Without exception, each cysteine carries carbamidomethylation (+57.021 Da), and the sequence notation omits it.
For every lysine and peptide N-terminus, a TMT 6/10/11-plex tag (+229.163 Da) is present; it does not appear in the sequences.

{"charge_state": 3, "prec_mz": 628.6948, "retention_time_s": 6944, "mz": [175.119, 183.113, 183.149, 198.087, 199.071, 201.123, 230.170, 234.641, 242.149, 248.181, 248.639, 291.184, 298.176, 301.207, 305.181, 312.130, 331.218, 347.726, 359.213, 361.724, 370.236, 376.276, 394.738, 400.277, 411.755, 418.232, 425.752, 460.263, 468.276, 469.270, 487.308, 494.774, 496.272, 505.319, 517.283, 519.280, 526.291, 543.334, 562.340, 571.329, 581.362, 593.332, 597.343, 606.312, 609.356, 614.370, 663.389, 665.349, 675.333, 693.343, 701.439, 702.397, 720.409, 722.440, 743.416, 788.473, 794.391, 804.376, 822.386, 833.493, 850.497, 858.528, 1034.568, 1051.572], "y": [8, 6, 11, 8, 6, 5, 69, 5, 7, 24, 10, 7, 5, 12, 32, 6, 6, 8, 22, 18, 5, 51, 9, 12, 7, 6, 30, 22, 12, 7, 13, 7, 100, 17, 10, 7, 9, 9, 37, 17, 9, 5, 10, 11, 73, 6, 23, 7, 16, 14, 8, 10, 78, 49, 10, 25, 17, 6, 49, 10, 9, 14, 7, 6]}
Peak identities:
intact tag: 230.17
LQ internal: 242.15
b2(2+): 248.64
b3(2+): 305.18
a1: 331.22
b1: 359.21
b4(2+): 361.72
y1: 376.28
b5(2+): 425.75
b6-18(2+): 460.26
a2: 468.28
b6(2+): 469.27
y2-18: 487.31
b2: 496.27
y2: 505.32
b7-18(2+): 517.28
b7(2+): 526.29
y3: 562.34
a3: 581.36
b3: 609.36
y4: 663.39
y5-18: 702.40
y5: 720.41
b4: 722.44
y6: 833.49
b5: 850.50
y8: 1034.57
b7: 1051.57
Match: EHLLQSNIGTGEK (0.90)
PTMs: only the fixed ones; Calculated mass: 1883.0518 Da; Precursor error: +5.7 ppm; Explained intensity: 66%; Bonds covered: 12 of 12; Species: Homo sapiens; Measured neutral mass: 1883.063 Da; Stretches of unproven order: none

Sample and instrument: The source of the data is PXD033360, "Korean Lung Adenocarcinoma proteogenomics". Sample species: Homo sapiens. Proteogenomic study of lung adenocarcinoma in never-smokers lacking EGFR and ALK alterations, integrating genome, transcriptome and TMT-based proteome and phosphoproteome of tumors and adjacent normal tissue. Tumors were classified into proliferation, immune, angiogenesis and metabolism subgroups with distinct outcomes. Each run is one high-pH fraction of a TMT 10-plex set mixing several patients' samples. Recorded for this sample: material: lung tissue; clinical group: never-smoker lung adenocarcinoma without EGFR or ALK alteration; extract: tryptic peptides, high-pH reversed-phase fraction, global proteome; fraction: 17. Proteins were proteolysed with trypsin. The peptide ions were fragmented by HCD; the mass spectrometer was Q Exactive.